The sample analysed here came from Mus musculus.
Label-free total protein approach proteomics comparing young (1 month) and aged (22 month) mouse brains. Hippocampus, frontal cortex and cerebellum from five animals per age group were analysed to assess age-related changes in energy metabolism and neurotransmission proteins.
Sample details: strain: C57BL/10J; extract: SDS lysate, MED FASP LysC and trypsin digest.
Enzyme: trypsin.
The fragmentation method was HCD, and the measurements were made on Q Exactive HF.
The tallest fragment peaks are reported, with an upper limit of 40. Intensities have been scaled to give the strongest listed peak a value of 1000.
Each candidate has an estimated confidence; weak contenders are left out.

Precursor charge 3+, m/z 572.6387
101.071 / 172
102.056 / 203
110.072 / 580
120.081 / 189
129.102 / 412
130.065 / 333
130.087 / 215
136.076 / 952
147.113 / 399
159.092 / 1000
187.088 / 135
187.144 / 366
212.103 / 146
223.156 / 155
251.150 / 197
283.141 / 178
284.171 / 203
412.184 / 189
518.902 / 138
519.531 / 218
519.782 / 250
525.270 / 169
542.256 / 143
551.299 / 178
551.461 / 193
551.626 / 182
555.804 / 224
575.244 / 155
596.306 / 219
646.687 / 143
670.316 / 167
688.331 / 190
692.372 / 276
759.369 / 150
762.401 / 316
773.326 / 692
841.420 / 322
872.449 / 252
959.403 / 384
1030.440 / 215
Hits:
* QARLENELSTALQDK | low, 60%
Neutral mass: 1714.894 Da
Peak identities:
147.113: y1
762.401: y7
841.420: b7
129.102: y1-H2O
130.087: y1-NH3
187.088: y3-NH3(2+)
101.071: a1
102.056: imm(E)
Probably co-isolated: YPNAELAWCQEEHK, charge 3, m/z 573.26; its peaks: y2 284.171, y4 542.256, b5 575.244, y5 670.316, b6 688.331, b7 759.369, y6 773.326, y7 959.403, y8 1030.440